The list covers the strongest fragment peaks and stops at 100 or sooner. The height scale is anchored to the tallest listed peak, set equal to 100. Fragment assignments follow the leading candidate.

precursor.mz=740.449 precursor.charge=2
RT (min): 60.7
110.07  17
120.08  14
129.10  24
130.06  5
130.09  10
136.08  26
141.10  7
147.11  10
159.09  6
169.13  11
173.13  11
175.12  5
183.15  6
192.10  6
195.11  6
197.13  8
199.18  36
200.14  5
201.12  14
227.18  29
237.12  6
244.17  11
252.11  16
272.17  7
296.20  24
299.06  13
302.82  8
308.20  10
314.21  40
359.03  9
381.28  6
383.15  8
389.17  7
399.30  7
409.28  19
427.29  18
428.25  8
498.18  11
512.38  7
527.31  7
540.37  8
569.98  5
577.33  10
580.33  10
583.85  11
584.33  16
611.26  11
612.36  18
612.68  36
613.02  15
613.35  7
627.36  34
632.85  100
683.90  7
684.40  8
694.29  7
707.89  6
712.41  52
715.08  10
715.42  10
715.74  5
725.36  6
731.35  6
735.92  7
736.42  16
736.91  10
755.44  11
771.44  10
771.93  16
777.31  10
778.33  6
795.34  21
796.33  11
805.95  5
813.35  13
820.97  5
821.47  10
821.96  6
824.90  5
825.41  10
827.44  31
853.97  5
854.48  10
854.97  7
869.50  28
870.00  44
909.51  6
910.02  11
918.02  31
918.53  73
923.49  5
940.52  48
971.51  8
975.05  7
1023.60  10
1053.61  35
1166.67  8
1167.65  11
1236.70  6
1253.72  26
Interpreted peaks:
- y(1)-H2O, 129.10
- y(1)-NH3, 130.09
- y(1), 147.11
- a(2), 199.18
- b(2), 227.18
- y(2), 244.17
- b(3)-H2O, 296.20
- b(3), 314.21
- a(4), 399.30
- b(4)-H2O, 409.28
- b(4), 427.29
- y(4), 428.25
- a(5), 512.38
- y(9)^2+, 527.31
- b(5), 540.37
- y(10)^2+, 583.85
- y(11)^2+, 627.36
- y(12)^2+, 683.90
- y(12)^2+ isotope, 684.40
- y(6), 712.41
- y(7), 827.44
- y(8)-NH3, 923.49
- y(8), 940.52
- y(9), 1053.61
- y(10), 1166.67
- y(11)-NH3, 1236.70
- y(11), 1253.72
Leading candidate: LLSLLLDQRPSPK (99%)
PTMs: none
Monoisotopic mass: 1478.8821 Da
Intensity explained: 36%
Cleavages seen: 10 of 12
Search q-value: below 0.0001
From protein: HECT domain E3 ubiquitin protein ligase 4 (Hectd4, E9Q2E4)
Taxon: Mus musculus
Precursor neutral mass: 1478.883 Da

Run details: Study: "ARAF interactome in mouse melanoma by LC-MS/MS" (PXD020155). Taxonomy: Mus musculus. Sample details: strain: NRAS-mutated mouse melanoma cells; material: cultured melanoma cells; medium: HAM F-12 with 10% fetal bovine serum; extract: anti-ARAF immunoprecipitation, on-bead tryptic digest. Protein cleavage by trypsin. Acquisition details: instrument Q Exactive HF-X, fragmentation HCD.